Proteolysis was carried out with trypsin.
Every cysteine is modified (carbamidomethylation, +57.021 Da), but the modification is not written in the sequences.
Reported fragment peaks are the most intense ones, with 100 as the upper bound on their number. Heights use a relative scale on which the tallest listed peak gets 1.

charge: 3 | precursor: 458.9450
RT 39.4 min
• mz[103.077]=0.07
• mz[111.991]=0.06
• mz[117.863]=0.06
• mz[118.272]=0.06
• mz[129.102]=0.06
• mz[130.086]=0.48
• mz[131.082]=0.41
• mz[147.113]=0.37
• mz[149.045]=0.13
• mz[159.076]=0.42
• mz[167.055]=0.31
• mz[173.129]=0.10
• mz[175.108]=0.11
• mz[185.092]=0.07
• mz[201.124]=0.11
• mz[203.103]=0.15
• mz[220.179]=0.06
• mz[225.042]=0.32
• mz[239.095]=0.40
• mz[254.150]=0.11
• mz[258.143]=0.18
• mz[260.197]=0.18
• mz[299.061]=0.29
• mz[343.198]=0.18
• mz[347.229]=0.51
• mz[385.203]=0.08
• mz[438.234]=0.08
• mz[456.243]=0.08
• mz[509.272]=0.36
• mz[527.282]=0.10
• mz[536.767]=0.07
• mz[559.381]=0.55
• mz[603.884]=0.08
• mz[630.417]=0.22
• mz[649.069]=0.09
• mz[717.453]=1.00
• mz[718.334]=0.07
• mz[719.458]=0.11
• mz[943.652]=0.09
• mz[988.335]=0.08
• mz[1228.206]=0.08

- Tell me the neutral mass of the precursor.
  M = (m/z − 1.00728) × 3 = 1373.813 Da.

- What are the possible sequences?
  {"TTLSAAISAVLSLK": "99%"}

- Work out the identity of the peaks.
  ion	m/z
y(1)	147.113
y(2)	260.197
y(3)	347.229
y(5)	559.381
y(6)	630.417
y(7)	717.453
b(2)	203.103
y(1)-H2O	129.102
y(1)-NH3	130.086
b(2)-H2O	185.092
b(4)-H2O	385.203
b(5)-H2O	456.243
b(6)-H2O	527.282
a(2)	175.108
internal SA-CO	131.082
internal SA	159.076
internal LS-CO	173.129
internal LS	201.124
internal SAV	258.143
internal LSAA	343.198

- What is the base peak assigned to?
  You are looking at y(7) at m/z 717.453, which corresponds to the last 7 residues (SAVLSLK), charge 1+.

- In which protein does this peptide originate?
  Elongation factor Tu (tuf, P56003, Helicobacter pylori), residues 26 to 39.